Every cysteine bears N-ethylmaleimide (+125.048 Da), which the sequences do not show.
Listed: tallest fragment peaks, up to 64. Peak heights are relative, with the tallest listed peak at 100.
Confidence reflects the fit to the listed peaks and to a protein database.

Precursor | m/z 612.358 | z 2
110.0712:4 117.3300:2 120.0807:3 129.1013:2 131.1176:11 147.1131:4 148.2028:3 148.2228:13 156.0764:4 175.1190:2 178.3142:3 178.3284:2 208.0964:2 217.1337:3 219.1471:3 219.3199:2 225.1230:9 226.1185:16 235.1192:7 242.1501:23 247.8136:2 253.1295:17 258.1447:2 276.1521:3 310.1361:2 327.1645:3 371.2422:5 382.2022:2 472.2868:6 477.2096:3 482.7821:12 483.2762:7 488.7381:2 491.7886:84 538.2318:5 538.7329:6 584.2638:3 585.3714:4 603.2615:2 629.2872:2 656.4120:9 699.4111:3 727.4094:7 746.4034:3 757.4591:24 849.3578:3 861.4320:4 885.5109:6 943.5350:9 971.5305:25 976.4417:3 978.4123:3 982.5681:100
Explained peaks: {"175.1190": "y1", "225.1230": "b2-NH3", "226.1185": "int QP", "242.1501": "b2", "327.1645": "int PQT", "371.2422": "y3", "472.2868": "y4", "482.7821": "y9-H2O^2", "483.2762": "y9-NH3^2", "491.7886": "y9^2", "585.3714": "y5", "656.4120": "y6", "757.4591": "y7", "885.5109": "y8", "982.5681": "y9"}
Candidates:
* LQPQTALTPVR (prob. 99%)
Molecular formula: C54H94N16O16 | Calculated monoisotopic mass: 1222.7034 Da | Protein: FGENESH: predicted gene_10.166 protein (FGENESH: predicted gene_10.166, A0A0K3CKJ8) | Location: 1058-1068 | Taxon: Rhodotorula toruloides | Precursor neutral mass: 1222.701 Da | Stretches of unproven order: L1-Q2, P9-V10

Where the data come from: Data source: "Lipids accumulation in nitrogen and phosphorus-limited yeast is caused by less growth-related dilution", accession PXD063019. The study's record names Yarrowia lipolytica and Rhodotorula toruloides. Conditions of this sample: strain: IFO0880; material: cells; method: label-free data-dependent acquisition, Orbitrap Fusion Lumos. Digestion enzyme: trypsin. Fragmentation type: HCD.